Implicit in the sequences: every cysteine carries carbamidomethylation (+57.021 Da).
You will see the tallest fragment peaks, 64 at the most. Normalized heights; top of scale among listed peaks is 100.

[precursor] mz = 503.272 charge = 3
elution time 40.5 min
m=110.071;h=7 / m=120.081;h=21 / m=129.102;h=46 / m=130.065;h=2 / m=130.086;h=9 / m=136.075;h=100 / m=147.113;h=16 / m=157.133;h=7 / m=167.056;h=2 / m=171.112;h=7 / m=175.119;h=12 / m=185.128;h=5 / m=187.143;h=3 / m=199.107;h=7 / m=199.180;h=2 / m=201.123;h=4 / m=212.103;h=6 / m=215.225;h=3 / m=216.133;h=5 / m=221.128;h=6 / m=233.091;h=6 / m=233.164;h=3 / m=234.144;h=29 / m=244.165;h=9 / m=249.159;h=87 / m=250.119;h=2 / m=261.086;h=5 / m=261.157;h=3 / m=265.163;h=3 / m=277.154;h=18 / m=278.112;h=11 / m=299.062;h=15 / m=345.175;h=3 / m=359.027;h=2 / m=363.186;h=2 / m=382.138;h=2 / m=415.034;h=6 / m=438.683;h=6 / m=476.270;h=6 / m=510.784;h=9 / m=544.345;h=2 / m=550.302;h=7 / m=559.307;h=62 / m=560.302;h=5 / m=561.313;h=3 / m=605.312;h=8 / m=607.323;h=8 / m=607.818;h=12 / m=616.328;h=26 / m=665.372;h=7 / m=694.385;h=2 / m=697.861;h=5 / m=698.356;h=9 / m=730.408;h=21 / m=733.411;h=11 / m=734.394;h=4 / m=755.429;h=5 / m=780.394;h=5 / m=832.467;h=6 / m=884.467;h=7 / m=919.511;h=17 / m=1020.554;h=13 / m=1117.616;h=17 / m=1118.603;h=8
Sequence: LYNPTSVKELESK
Posterior probability: 99%
Mods: none; Chemical formula: C67H110N16O23; Calculated monoisotopic mass: 1506.7930 Da; Explained intensity: 72%; Neutral mass: 1506.794 Da; Order taken from the database: none
Fragment matches: 136.075: Imm-Y; 249.159: a2; 559.307: y10^2; 129.102: y1-18; 234.144: y2; 616.328: y11^2; 277.154: b2; 919.511: y8; 1117.616: y10; 147.113: y1; 1020.554: y9; 607.818: y11-17^2; 733.411: y6; 278.112: internal-YN; 510.784: y9^2; 130.086: y1-17; 607.323: y11-18^2; 605.312: y5; 199.107: internal-PT; 171.112: internal-PT-28; 550.302: y10-18^2; 212.103: internal-NP; 476.270: y4; 832.467: y7; 697.861: y12^2; 216.133: y2-18; 345.175: y3-18; 250.119: internal-YN-28; 363.186: y3

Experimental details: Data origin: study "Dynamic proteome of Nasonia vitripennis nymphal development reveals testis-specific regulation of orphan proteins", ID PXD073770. Species sampled: Nasonia vitripennis. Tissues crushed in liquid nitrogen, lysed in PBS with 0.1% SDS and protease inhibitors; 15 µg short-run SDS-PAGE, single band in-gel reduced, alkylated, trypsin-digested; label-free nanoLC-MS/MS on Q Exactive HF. Digestion enzyme: trypsin. Measurements were performed with Q Exactive HF as the instrument.